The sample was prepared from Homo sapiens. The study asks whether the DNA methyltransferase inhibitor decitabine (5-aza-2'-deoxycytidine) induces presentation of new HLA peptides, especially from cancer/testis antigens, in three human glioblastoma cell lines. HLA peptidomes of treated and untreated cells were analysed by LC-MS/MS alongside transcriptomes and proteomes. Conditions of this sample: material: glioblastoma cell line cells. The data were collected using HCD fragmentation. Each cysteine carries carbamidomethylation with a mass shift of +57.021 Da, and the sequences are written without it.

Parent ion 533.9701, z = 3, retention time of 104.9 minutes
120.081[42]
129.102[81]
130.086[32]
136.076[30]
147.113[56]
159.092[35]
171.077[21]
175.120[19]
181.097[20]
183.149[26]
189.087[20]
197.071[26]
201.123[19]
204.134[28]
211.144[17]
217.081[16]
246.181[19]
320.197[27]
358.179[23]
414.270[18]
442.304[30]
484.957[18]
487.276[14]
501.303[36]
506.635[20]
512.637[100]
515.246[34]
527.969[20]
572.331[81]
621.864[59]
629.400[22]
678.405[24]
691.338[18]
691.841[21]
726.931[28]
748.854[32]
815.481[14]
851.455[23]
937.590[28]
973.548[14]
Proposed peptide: M(+15.99)PIVGLGTWKSPLGK (very strong, 99%)
Molecular formula: C74H122N18O19S | Calculated mass: 1598.8854 Da | Explained intensity: 63% | Bonds covered: 11 of 14 | From protein: Aldo-keto reductase family 1 member B10 (AKR1B10, O60218) | Measured neutral mass: 1598.888 Da
Identified fragments:
120.081[42] [none]
129.102[81] [y1-H2O+]
130.086[32] [y1-NH3+]
136.076[30] [none]
147.113[56] [y1+]
159.092[35] [Imm-W]
171.077[21] [none]
175.120[19] [none]
181.097[20] [b2-CH4SO+]
183.149[26] [internal PI-CO]
189.087[20] [none]
197.071[26] [none]
201.123[19] [none]
204.134[28] [y2+]
211.144[17] [internal PI]
217.081[16] [none]
246.181[19] [none]
320.197[27] [none]
358.179[23] [b3+]
414.270[18] [y4+]
442.304[30] [none]
484.957[18] [y14+++]
487.276[14] [y9++]
501.303[36] [y5+]
506.635[20] [none]
512.637[100] [precursor-CH4SO+++]
515.246[34] [none]
527.969[20] [precursor-H2O+++]
572.331[81] [y11++]
621.864[59] [y12++]
629.400[22] [y6+]
678.405[24] [y13++]
691.338[18] [none]
691.841[21] [none]
726.931[28] [y14++]
748.854[32] [none]
815.481[14] [y7+]
851.455[23] [none]
937.590[28] [none]
973.548[14] [y9+]